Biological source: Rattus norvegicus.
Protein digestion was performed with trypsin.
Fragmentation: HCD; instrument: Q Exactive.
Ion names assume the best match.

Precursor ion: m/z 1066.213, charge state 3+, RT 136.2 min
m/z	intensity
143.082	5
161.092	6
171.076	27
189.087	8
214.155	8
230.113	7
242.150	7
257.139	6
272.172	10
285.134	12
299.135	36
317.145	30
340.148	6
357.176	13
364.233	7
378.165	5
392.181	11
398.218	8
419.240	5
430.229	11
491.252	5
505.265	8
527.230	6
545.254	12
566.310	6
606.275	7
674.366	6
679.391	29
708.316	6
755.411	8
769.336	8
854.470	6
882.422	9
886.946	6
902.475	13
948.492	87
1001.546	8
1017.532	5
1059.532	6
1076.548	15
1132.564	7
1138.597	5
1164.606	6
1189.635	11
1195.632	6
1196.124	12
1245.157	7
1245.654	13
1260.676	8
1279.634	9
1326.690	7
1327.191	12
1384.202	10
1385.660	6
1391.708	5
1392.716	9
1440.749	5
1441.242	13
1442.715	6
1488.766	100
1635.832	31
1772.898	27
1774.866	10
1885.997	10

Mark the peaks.
1488.766 y13; 948.492 y8; 299.135 b3-18; 1635.832 y14; 317.145 b3; 679.391 y5; 171.076 b2-18; 1772.898 y15; 1076.548 y9; 357.176 QLD internal; 1441.242 y24^2 iso1; 1245.654 y21^2 iso1; 1327.191 y22^2 iso1; 1196.124 y20^2 iso1; 545.254 b5; 285.134 HF internal; 1189.635 y10; 392.181 LDY internal; 430.229 b4; 1885.997 y16; 1384.202 y23^2; 272.172 y2; 398.218 IHF internal; 189.087 b2; 1260.676 y11; 505.265 DLYI internal; 214.155 QL-28 internal; 1245.157 y21^2; 230.113 TQ internal; 364.233 IIH internal; 242.150 QL internal; 1326.690 y22^2; 708.316 b6; 1059.532 y9-17; 1195.632 y20^2; 566.310 y4; 886.946 y15^2; 161.092 a2; 257.139 HF-28 internal; 491.252 LDYV internal; 378.165 DYV internal; 1440.749 y24^2; 419.240 y3; 1391.708 y12

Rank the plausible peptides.
STQLDYVDLYIIHFPMALQPGDIFFPR
Estimated probability: 99%

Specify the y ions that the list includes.
y2, y3, y4, y5, y8, y9, y10, y11, y12, y13, y14, y15, y16, y20, y21, y22, y23 and y24.

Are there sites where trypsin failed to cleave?
None were missed.

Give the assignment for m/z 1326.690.
The ion at m/z 1326.690 is y22^2, corresponding to the last 22 residues (YVDLYIIHFPMALQPGDIFFPR), charge 2+.

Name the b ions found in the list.
b2, b3, b4, b5 and b6.